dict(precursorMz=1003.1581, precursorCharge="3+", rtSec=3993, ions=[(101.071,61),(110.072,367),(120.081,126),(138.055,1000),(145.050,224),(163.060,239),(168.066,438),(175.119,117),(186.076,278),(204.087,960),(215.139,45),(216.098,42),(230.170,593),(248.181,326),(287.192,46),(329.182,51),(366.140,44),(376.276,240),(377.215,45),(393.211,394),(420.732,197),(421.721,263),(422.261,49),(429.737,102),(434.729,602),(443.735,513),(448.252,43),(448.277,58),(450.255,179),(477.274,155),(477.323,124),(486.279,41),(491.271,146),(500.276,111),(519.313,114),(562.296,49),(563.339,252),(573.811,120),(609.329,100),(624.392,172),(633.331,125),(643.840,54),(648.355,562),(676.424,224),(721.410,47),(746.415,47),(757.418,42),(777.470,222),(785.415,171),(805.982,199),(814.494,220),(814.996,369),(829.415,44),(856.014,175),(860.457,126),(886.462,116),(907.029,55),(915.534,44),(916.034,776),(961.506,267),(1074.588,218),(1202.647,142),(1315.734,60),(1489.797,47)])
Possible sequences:
1. [TMT6plex]-GYLLTLN[Glycan:HexNAc2Hex6]FTK[TMT6plex] via the M+1 peak | fairly confident
Modifications: a TMT 6/10/11-plex tag on the N-terminus, an N-glycan of composition HexNAc2Hex6 on N7 and a TMT 6/10/11-plex tag on K10
Formula: C124[13C]8H214N16[15N]2O59
Monoisotopic mass: 3005.4508 Da
Backbone bonds with an ion: 8 of 9
Species: Mus musculus
Observed mass: 3006.452 Da (M+1 peak)
Residues whose order the peaks leave open: L6-N7
Assignments: 120.081 (imm(F)) | 138.055 (ox HexNAc fragment) | 168.066 (ox HexNAc-2H2O) | 186.076 (ox HexNAc-H2O) | 204.087 (ox HexNAc) | 215.139 (internal LT) | 230.170 (cleaved tag) | 287.192 (b1) | 329.182 (internal TLN) | 366.140 (ox HexHexNAc) | 376.276 (y1) | 422.261 (a2) | 450.255 (b2) | 477.323 (y2) | 563.339 (b3) | 624.392 (y3) | 676.424 (b4) | 721.410 (y4-NH3) | 777.470 (b5) | 814.494 (Y0++) | 814.996 (Y0++ isotope) | 916.034 (Y1++)

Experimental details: Species sampled: Mus musculus. The sample: strain: C57BL/6J; material: heart left ventricle. Proteins were proteolysed with trypsin. These are HCD spectra acquired on Q Exactive.